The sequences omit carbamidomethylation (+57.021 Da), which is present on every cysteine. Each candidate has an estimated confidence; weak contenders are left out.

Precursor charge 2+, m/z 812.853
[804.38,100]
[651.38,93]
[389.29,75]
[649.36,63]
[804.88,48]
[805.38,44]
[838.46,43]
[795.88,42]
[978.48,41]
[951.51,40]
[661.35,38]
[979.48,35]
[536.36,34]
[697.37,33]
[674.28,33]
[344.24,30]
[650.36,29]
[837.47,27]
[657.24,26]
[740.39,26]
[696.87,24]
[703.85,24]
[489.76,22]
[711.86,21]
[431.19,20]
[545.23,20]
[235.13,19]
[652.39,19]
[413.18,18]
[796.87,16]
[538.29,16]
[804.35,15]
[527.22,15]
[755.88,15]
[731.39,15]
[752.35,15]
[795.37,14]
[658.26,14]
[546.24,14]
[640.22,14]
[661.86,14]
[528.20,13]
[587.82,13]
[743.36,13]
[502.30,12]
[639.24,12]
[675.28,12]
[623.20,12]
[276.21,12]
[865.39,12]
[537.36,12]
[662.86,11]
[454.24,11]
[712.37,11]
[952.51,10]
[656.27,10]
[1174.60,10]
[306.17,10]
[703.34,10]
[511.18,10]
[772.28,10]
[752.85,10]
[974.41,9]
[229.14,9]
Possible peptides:
#1 DSNNNENWDFLTR (near certain)
PTMs: none
Formula: C68H97N21O26
Matched intensity: 34%
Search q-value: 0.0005
Species: Saccharomyces cerevisiae
Precursor neutral mass: 1623.691 Da
Peak identities:
- 651.38: y5
- 389.29: y3
- 951.51: y7
- 536.36: y4
- 674.28: b6
- 837.47: y6
- 657.24: b6-NH3
- 711.86: y11++
- 431.19: b4
- 545.23: b5
- 652.39: y5 M+1
- 413.18: b4-H2O
- 527.22: b5-H2O
- 658.26: b6-NH3 M+1
- 675.28: b6 M+1
- 276.21: y2
- 537.36: y4 M+1
- 952.51: y7 M+1
- 656.27: b6-H2O
- 974.41: b8

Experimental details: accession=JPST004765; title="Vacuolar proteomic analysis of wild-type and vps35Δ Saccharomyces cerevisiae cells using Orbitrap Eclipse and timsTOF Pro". Sample organism: Saccharomyces cerevisiae. Recorded for this sample: strain: BY4741; material: isolated vacuoles; genotype: wild type; time: stationary phase. The protein sample was treated with trypsin for digestion. Low-resolution MS/MS; allow 0.5 m/z on fragment masses.